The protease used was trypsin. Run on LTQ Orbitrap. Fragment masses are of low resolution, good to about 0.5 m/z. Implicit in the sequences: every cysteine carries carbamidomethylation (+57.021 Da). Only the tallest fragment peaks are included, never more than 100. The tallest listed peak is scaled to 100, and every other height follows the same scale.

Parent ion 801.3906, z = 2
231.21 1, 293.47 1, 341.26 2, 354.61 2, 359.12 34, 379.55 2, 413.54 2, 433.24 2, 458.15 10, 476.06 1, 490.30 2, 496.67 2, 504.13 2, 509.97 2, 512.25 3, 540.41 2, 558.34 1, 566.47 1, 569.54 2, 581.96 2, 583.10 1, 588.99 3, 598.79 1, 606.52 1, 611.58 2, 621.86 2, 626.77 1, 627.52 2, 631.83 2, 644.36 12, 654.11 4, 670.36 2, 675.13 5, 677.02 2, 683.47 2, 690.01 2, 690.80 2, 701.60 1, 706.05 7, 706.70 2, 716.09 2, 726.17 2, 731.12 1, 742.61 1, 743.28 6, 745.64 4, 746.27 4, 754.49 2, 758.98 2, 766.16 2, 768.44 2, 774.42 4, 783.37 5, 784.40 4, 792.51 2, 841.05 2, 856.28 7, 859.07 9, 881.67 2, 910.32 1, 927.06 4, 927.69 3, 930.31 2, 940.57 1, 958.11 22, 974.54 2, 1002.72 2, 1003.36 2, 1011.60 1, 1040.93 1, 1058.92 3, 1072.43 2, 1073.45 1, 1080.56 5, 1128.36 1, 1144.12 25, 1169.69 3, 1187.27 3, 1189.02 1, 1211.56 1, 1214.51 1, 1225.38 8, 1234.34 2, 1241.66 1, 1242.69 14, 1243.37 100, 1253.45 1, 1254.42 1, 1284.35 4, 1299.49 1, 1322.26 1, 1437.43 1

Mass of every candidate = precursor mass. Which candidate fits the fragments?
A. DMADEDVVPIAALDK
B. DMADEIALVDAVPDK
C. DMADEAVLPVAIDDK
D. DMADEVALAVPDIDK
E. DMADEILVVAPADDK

Choose B, DMADEIALVDAVPDK.

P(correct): 99%
Ion assignments:
mz,ion
359.12,y3
433.24,b4
458.15,y4
644.36,y6
675.13,b6
726.17,y7-NH3
743.28,y7
746.27,b7
856.28,y8
859.07,b8
958.11,b9
1144.12,b11
1169.69,y11
1225.38,b12-H2O
1243.37,b12
1284.35,y12